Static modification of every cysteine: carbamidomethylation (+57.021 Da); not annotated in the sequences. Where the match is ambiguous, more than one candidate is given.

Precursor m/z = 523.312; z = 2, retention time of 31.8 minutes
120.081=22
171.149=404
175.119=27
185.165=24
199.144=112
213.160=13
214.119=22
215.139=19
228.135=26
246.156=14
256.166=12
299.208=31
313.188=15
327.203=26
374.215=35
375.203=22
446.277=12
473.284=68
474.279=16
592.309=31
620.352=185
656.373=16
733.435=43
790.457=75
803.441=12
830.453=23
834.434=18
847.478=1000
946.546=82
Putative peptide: VVGGLFVQAR
Confidence: 99%
Explained intensity: 92% | Bonds covered: 9 of 9 | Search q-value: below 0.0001 | Protein match: Outer membrane protein beta-barrel domain-containing protein (Fjoh_0127, A5FNR2) | Species: Flavobacterium johnsoniae | Neutral mass: 1044.609 Da
Peak identities:
120.081=22 (immonium F)
171.149=404 (a2)
175.119=27 (y1)
185.165=24 (unassigned)
199.144=112 (b2)
213.160=13 (unassigned)
214.119=22 (VGG internal)
215.139=19 (unassigned)
228.135=26 (VQ internal)
246.156=14 (y2)
256.166=12 (b3)
299.208=31 (unassigned)
313.188=15 (b4)
327.203=26 (VGGL internal)
374.215=35 (y3)
375.203=22 (FVQ internal)
446.277=12 (unassigned)
473.284=68 (y4)
474.279=16 (unassigned)
592.309=31 (unassigned)
620.352=185 (y5)
656.373=16 (unassigned)
733.435=43 (y6)
790.457=75 (y7)
803.441=12 (unassigned)
830.453=23 (y8-NH3)
834.434=18 (unassigned)
847.478=1000 (y8)
946.546=82 (y9)

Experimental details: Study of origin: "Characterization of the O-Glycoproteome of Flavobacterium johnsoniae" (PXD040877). The sample is from Flavobacterium johnsoniae UW101. Sample conditions: strain: UW101; extract: SDS-PAGE gel bands, trypsin digest. Digestion: trypsin. MS instrument: Orbitrap Fusion Lumos.